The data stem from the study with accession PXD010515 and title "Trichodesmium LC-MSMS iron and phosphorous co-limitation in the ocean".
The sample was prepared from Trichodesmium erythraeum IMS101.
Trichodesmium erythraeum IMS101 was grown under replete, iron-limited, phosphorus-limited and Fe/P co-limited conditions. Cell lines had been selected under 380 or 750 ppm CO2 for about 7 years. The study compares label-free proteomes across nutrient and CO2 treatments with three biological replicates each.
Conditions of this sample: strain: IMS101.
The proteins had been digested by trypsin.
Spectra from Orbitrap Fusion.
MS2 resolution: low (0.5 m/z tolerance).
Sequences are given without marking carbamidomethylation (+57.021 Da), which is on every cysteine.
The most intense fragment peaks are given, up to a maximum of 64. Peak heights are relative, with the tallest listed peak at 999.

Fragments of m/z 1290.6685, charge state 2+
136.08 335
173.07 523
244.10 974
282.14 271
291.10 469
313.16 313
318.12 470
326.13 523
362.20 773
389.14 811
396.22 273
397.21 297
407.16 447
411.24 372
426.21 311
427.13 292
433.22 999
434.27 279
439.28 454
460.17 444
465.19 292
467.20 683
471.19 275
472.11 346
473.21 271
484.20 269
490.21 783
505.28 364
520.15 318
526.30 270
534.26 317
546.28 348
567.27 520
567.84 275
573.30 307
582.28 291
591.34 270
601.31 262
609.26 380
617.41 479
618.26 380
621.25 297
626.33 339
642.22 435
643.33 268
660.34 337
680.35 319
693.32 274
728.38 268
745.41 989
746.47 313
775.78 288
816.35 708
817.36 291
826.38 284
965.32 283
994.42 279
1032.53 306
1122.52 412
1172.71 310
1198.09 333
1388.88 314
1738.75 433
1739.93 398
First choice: TAAYTTSFPVELQNQLAQALAAGSK
Reliability: fairly high
Calculated monoisotopic mass: 2579.3231 Da | Precursor error: -0.3 ppm | Intensity explained: 42% | Protein match: UDP-N-acetylmuramoyl-L-alanyl-D-glutamate--2,6-diaminopimelate ligase (murE, Q10X66) | Residues: 164-188 | Taxon: Trichodesmium erythraeum | Residues the ladder does not order: T1-A2, S7-L16, G23-K25
Identified fragments:
136.08  Y immonium
173.07  b2
244.10  b3
291.10  y3
362.20  y4
389.14  b4-H2O
407.16  b4
433.22  y5
434.27  y5 13C
490.21  b5-H2O
546.28  y6
591.34  b6-H2O
609.26  b6
617.41  y7
728.38  y8-NH3
745.41  y8
746.47  y8 13C
816.35  y9
817.36  y9 13C
826.38  b8-NH3